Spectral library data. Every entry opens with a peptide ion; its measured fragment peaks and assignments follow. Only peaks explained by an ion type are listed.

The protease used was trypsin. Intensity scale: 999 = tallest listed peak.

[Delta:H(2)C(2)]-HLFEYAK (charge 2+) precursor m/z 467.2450
120.081: 273 "imm F",
129.102: 999 "y1-H2O",
130.086: 256 "y1-NH3",
147.113: 271 "y1",
164.082: 110 "b1",
201.123: 128 "y2-NH3",
381.213: 47 "y3",
424.234: 58 "b3",
553.276: 229 "b4",
657.327: 70 "y5",
716.339: 121 "b5",
770.405: 40 "y6"
How sure: fairly high